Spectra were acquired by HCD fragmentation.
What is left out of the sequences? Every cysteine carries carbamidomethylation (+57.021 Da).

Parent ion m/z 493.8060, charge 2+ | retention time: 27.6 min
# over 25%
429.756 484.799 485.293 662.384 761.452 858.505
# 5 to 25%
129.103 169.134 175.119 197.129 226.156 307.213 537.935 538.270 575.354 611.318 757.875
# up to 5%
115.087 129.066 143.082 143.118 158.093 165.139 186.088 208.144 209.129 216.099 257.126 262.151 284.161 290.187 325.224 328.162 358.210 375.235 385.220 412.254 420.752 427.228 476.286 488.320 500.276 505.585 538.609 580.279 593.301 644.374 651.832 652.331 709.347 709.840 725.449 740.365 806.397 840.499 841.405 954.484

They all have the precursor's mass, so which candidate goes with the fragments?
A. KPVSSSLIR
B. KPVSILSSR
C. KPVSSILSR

KPVSSILSR (C). Matched b and y ions stand at 10 for A, 11 for B and 13 for C.

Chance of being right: 99%
Peak annotations: y1 (175.119), y2 (262.151), y3 (375.235), y4 (488.320), y5 (575.354), y6 (662.384), y7 (761.452), y8 (858.505), y8^2+ (429.756), b2 (226.156), b3 (325.224), b4 (412.254), b7 (725.449), y1-NH3 (158.093), y3-NH3 (358.210), y6-H2O (644.374), y8-H2O (840.499), y8-H2O^2+ (420.752), b2-H2O (208.144), b2-NH3 (209.129), b3-H2O (307.213), p-H2O^2+ (484.799), p-NH3^2+ (485.293), internal PV-CO (169.134), internal PV (197.129), internal PVS (284.161)